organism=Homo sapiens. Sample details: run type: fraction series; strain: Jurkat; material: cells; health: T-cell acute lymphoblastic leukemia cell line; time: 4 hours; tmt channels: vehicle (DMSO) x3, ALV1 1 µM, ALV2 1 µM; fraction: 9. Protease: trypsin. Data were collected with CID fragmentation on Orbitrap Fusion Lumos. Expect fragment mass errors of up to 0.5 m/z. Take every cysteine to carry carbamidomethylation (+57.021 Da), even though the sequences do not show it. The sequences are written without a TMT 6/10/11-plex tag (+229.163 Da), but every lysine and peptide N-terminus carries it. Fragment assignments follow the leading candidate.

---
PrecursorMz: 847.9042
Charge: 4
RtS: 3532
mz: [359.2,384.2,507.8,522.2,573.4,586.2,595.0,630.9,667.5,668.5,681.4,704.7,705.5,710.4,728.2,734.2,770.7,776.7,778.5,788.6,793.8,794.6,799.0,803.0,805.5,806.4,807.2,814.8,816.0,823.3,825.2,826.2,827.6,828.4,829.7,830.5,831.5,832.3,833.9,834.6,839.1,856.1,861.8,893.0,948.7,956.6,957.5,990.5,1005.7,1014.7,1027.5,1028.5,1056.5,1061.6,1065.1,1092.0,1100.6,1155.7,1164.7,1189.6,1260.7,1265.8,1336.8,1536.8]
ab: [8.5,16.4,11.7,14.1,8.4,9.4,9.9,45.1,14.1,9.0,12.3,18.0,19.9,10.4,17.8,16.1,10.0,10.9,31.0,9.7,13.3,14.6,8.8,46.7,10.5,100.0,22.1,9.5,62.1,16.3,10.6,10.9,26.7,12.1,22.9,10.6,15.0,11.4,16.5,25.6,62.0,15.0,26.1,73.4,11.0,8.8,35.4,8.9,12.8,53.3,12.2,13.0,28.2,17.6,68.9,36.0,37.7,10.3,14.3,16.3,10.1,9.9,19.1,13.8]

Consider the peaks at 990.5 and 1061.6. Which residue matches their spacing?
The residue mass of alanine (A) is 71.0, which matches the gap of 71.1.

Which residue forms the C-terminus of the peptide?
Lysine, i.e. K.

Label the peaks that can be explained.
814.8 (y5); 1014.7 (y7); 893.0 (y13 2+); 957.5 (y14 2+); 1065.1 (y16 2+); 1100.6 (y17 2+); 734.2 (y17 3+); 1164.7 (y18 2+); 829.7 (y20 3+); 705.5 (b4); 806.4 (b5); 990.5 (b7); 1061.6 (b8); 1189.6 (b9); 1260.7 (b10); 630.9 (b10 2+); 803.0 (b13 2+); 1005.7 (y15-H2O 2+); 1336.8 (b22-H2O 2+); 778.5 (y11 2+ or a5); 807.2 (b5 13C)

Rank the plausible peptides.
M(ox)QEATPSAQATNETQM(ox)CYASLDHSVK
Conf.: 99%

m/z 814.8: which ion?
The ion y5 gives the peak at m/z 814.8; it corresponds to the last 5 residues (DHSVK), charge 1+.

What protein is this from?
T-cell receptor-associated transmembrane adapter 1 (TRAT1, Q6PIZ9), residues 93 to 118.

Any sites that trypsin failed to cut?
It has none.